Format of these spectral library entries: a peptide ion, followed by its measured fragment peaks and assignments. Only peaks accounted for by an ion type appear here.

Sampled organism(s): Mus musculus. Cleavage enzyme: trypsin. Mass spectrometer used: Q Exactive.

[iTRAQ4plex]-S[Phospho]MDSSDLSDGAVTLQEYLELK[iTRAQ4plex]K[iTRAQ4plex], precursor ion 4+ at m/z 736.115
101.071 30 Q immonium
102.055 5 E immonium
136.076 13 Y immonium
145.109 7 tag ion
173.056 13 int. DG
173.129 7 int. LS-CO
187.144 52 int. TL-CO
201.123 26 int. LS
203.066 21 int. DS
215.139 7 int. TL
228.134 5 int. GAV
242.150 17 int. LQ
244.093 24 int. DGA
258.108 23 int. QE
260.088 17 int. SDG
291.215 29 y1+
312.110 6 b1+
331.125 7 int. SDGA
338.753 6 y3++
343.197 6 int. TLQ
345.171 17 b2-H3PO4+
371.192 5 int. LQE
403.273 5 y4++
459.814 15 y5++
460.198 20 b3-H3PO4+
541.347 7 y6++
547.231 7 b4-H3PO4+
558.176 33 b3+
563.414 34 y2+
596.863 7 y7-H2O++
605.867 17 y7++
627.195 5 b4-H2O+
645.206 17 b4+
660.889 8 y8-H2O++
669.898 41 y8++
676.498 28 y3+
726.437 16 y9++
749.290 47 b6-H3PO4+
776.965 25 y10++
787.527 8 y4-H2O+
805.540 32 y4+
826.495 7 y11++
826.994 8 y11++ isotope
829.255 27 b6-H2O+
847.267 100 b6+
918.623 33 y5+
960.356 10 b7+
1081.685 25 y6+
1210.729 30 y7+
1338.782 12 y8+
Match confidence: 99%

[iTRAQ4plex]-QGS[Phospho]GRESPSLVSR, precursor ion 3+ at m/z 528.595
102.055 14 E immonium
112.087 18 R-NH3 immonium
145.109 17 tag ion
157.097 6 int. SP-CO
158.093 14 y1-NH3+
175.119 47 y1+
185.092 7 int. SP
245.124 16 y2-NH3+
262.151 11 y2+
273.168 10 b1+
306.671 10 b5-H3PO4++
329.698 11 y6++
361.220 11 y3+
399.211 7 b3-H3PO4+
414.706 6 b7-H3PO4++
474.304 11 y4+
495.935 100 parent-H3PO4+++
506.750 18 b9-H3PO4++
544.296 8 y10++
561.338 15 y5+
563.292 19 b10-H3PO4++
607.320 21 y12-H3PO4++
656.340 10 b12-H3PO4++
658.389 44 y6+
745.419 15 y7+
874.463 12 y8+
Match confidence: 99%

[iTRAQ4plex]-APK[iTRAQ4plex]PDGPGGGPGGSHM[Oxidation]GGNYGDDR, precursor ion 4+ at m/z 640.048
110.072 100 H immonium
112.087 5 R-NH3 immonium
127.087 5 int. GP-CO
136.076 4 Y immonium
145.109 17 tag ion
155.081 6 int. GP
158.092 6 y1-NH3+
175.119 52 y1+
188.149 13 a1+
212.103 6 int. GPG
216.146 18 b1+
269.124 4 int. GPGG
273.120 5 y2-NH3+
290.146 55 y2+
293.202 6 b3++
370.257 5 int. PK[iTRAQ4plex]
399.242 29 b5++
427.753 5 b6++
462.195 6 y4+
533.303 4 b9++
561.812 26 b10++
582.337 12 int. PK[iTRAQ4plex]PD
585.396 9 b3+
625.258 6 y5+
667.359 12 b13++
701.868 7 b14-H2O++
710.876 6 b14++
722.269 2 y6-NH3+
739.299 2 y6+
796.321 9 y7+
797.480 8 b5+
853.343 30 y8+
936.381 36 y9-CH4SO+
1000.376 2 y9+
Match confidence: 99%